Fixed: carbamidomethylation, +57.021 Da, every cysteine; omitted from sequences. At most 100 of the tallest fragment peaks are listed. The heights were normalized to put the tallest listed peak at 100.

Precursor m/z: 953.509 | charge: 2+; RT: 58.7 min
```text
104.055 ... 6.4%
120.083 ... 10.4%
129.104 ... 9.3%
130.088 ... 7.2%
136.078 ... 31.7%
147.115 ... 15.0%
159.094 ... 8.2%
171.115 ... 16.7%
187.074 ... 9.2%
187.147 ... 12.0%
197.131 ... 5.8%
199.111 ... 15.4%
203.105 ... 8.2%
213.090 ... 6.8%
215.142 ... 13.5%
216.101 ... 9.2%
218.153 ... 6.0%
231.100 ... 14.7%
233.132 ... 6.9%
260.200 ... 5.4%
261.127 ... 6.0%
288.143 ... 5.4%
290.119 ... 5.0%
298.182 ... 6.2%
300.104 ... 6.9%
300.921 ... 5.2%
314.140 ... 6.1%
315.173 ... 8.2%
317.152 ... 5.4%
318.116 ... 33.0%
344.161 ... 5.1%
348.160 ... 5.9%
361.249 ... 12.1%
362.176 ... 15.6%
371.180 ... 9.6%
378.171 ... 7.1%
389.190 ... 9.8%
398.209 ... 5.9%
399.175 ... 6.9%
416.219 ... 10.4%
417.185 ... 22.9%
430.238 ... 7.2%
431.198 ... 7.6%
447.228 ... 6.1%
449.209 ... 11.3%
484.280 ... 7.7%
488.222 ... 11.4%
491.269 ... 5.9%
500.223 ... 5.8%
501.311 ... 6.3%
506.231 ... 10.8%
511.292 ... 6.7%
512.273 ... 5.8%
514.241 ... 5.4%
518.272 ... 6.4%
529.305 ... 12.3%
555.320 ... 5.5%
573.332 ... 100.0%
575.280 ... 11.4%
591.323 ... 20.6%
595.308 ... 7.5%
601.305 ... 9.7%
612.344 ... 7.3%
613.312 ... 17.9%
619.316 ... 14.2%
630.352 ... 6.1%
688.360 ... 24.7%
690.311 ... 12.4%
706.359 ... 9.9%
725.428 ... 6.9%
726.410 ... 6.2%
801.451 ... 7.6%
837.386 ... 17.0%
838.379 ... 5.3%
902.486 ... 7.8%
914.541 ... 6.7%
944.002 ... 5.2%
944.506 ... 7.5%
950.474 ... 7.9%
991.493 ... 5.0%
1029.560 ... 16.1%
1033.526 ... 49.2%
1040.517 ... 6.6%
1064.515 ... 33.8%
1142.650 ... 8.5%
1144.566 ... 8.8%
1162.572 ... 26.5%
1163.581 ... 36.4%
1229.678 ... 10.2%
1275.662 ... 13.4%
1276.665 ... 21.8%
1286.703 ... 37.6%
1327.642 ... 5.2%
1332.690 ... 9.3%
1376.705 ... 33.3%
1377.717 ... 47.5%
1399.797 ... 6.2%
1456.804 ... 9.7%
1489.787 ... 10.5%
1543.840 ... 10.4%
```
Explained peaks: 147.115 = y(1), 218.153 = y(2), 447.228 = y(4), 575.280 = y(5), 690.311 = y(6), 837.386 = y(7), 950.474 = y(8), 1064.515 = y(9), 1163.581 = y(10), 1276.665 = y(11), 1377.717 = y(12), 215.142 = b(2), 430.238 = b(4), 529.305 = b(5), 630.352 = b(6), 129.104 = y(1)-H2O, 130.088 = y(1)-NH3, 315.173 = y(3)-H2O, 197.131 = b(2)-H2O, 298.182 = b(3)-H2O, 511.292 = b(5)-H2O, 512.273 = b(5)-NH3, 612.344 = b(6)-H2O, 725.428 = b(7)-H2O, 726.410 = b(7)-NH3, 187.147 = a(2), 501.311 = a(5), 944.506 = parent-H2O(2+), 317.152 = int(TTN), 416.219 = int(TTNV), 120.083 = imm. F
Peptide candidates:
- LTTNVTIVNLFDQNDAK: low
- LTTNVTLVNLFDQNDAK: low
Observed mass: 1905.003 Da

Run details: Recorded for this sample: material: bacterial cells; medium: meat simulation medium; time: exponential growth phase. Enzyme: trypsin. Mass spectrometer Q Exactive HF-X, fragmentation HCD.